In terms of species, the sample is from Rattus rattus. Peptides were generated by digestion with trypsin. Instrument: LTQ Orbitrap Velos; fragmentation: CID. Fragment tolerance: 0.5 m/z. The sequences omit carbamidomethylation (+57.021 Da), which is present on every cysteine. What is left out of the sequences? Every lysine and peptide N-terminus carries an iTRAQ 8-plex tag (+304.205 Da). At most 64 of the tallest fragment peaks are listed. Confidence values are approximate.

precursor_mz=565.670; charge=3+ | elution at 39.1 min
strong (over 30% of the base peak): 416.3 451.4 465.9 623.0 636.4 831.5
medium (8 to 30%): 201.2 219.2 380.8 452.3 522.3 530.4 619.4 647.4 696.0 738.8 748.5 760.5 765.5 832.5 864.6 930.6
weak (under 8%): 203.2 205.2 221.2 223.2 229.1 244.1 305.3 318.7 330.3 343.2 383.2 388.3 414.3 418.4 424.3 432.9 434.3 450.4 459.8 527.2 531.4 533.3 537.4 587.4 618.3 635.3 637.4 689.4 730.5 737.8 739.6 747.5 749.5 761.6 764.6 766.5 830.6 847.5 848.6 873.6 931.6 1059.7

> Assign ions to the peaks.
  451.4 y1+
  522.3 y2+
  636.4 y3+
  765.5 y4+
  864.6 y5+
  432.9 y5++
  434.3 b1+
  533.3 b2+
  647.4 b3+
  760.5 b4+
  380.8 b4++
  831.5 b5+
  416.3 b5++
  930.6 b6+
  465.9 b6++
  1059.7 b7+
  530.4 b7++
  587.4 b8++
  623.0 b9++
  747.5 y4-H2O+
  748.5 y4-NH3+
  847.5 y5-NH3+
  619.4 a3+ or y3-NH3+
  452.3 y1+ 13C
  637.4 y3+ 13C
  749.5 y4-NH3+ 13C
  761.6 b4+ 13C
  766.5 y4+ 13C
  832.5 b5+ 13C
  848.6 y5-NH3+ 13C
  931.6 b6+ 13C

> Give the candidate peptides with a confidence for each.
EVNLAVENAK 99%

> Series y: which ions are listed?
y1, y2, y3, y4 and y5.

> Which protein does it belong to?
4-trimethylaminobutyraldehyde dehydrogenase (Aldh9a1, Q9JLJ3, Rattus norvegicus), residues 50 to 59.

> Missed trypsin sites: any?
Zero.

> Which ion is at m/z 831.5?
m/z 831.5: b5+, the first 5 residues (EVNLA), charge 1+.